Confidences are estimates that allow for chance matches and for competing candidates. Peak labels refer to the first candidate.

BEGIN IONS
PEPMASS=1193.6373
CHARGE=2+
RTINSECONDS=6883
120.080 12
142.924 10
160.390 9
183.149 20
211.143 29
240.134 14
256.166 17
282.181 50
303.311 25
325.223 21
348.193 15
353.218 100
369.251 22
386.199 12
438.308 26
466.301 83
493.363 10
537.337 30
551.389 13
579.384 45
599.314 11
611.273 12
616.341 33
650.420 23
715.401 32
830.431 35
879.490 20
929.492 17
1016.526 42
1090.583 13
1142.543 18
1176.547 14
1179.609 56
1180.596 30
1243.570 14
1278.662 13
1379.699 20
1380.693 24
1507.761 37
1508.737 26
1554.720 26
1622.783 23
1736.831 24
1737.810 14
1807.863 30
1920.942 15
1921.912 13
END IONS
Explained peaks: [(616.34, "y5"), (715.40, "y6 +V"), (830.43, "y7 +D"), (929.49, "y8 +V"), (1016.53, "y9 +S"), (1179.61, "y10 +Y"), (1278.66, "y11 +V"), (1379.70, "y12 +T"), (1507.76, "y14 +GA"), (1622.78, "y15 +D"), (1736.83, "y16 +N"), (1807.86, "y17 +A"), (1920.94, "y18 +L"), (211.14, "b2 +PL"), (282.18, "b3 +A"), (353.22, "b4 +A"), (466.30, "b5 +L"), (579.38, "b6 +L"), (650.42, "b7 +A"), (879.49, "b9 +ND"), (599.31, "y5-17"), (1090.58, "b12-18"), (183.15, "a2"), (325.22, "a4"), (438.31, "a5"), (551.39, "a6"), (256.17, "internal LAA"), (369.25, "internal LAAL"), (1380.69, "y12 M+1")]
Plausible peptides:
#1 PLAALLANDGATVYSVDVNNIQK (99%)
Mods: none
Calculated monoisotopic mass: 2385.2540 Da
Precursor error: +2.5 ppm
Explained intensity: 75%
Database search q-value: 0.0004
Neutral mass: 2385.260 Da
Residues whose order the peaks leave open: P1-L2, G10-A11, N19-K23

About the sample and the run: Peptides were produced with trypsin as the protease. Fragment ions were generated by HCD.